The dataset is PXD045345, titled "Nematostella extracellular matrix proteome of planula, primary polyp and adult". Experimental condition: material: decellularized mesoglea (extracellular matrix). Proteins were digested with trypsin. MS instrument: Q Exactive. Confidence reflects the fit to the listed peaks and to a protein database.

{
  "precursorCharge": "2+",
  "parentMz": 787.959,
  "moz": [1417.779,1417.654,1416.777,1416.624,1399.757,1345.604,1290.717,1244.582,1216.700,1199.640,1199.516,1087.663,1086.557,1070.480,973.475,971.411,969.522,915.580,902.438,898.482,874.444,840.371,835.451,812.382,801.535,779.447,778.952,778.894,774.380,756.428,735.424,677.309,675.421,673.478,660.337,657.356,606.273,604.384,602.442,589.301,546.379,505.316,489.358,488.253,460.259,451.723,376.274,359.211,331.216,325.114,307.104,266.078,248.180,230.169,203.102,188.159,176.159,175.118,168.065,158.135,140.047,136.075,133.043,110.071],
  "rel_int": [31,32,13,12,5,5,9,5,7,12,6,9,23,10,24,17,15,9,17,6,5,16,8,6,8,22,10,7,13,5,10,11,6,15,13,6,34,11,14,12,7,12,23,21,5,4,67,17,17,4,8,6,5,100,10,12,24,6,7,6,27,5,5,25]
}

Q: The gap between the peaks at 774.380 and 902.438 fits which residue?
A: The gap is 128.058, which matches glutamine (Q), residue mass 128.059.

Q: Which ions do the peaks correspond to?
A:
y1+ +K(+229.16) 376.274
y2+ +L 489.358
y3+ +L 602.442
y4+ +A 673.478
y5+ +Q 801.535
y6+ +N 915.580
y8+ +TA 1087.663
y9+ +E 1216.700
b1+ +(+229.16)-E 359.211
b2+ +E 488.253
b3+ +T 589.301
b4+ +A 660.337
b5+ +N 774.380
b6+ +Q 902.438
b7+ +A 973.475
b8+ +L 1086.557
b9+ +L 1199.640
a1+ 331.216
a2+ 460.259
a6+ 874.444
prec-H2O++ 778.952
prec-NH3++ 779.447
cleaved tag 230.169

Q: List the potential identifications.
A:
1. (+229.16)-EETANQALLK(+229.16) [99%]

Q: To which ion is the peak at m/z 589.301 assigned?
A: It is b3+ at m/z 589.301: the first 3 residues (EET), charge 1+.

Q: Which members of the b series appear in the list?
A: b1, b2, b3, b4, b5, b6, b7, b8 and b9.

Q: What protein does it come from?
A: NIDO domain-containing protein (NEMVEDRAFT_v1g86213, A7RMB3), residues 90 to 99.